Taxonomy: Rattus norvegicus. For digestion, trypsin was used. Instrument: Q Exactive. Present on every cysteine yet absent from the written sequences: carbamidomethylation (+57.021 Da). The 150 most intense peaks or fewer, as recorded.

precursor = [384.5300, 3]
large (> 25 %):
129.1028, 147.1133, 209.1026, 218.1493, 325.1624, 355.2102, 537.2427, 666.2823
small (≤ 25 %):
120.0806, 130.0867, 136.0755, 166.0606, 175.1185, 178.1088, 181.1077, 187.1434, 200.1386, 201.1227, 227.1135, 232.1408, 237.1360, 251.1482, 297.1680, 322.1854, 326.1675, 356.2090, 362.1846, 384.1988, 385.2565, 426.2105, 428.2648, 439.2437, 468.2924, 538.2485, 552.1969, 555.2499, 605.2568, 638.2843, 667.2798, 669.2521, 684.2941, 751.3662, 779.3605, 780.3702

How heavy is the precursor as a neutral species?
First m/z − 1.00728, then × 3: 1150.568 Da.

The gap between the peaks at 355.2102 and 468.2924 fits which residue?
A residue mass of 113.0841, that of leucine or isoleucine (L/I), matches the observed gap of 113.0822.

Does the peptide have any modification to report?
Negative.

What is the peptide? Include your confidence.
EGRPDEIHAK
Certainty: very high, 99%

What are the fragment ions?
537.2427 b_5-H2O, 325.1624 b_3-H2O, 666.2823 b_6-H2O, 209.1026 int(HA), 355.2102 y_3, 129.1028 y_1-H2O, 218.1493 y_2, 147.1133 y_1, 538.2485 b_5-H2O M+1, 667.2798 b_6-H2O M+1, 130.0867 y_1-NH3, 555.2499 b_5, 779.3605 b_7-H2O, 181.1077 int(HA-CO), 251.1482 int(IH), 684.2941 b_6, 326.1675 b_3-H2O M+1, 178.1088 y_3++, 468.2924 y_4, 426.2105 int(GRPD), 201.1227 y_2-NH3, 322.1854 int(IHA), 200.1386 y_2-H2O, 780.3702 b_7-H2O M+1

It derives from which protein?
MICOS complex subunit (Apool, A6IV95), residues 201 to 210; it is shared, with other genes numbering 1.

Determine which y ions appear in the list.
y1, y2, y3 and y4.

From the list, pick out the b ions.
b5 and b6.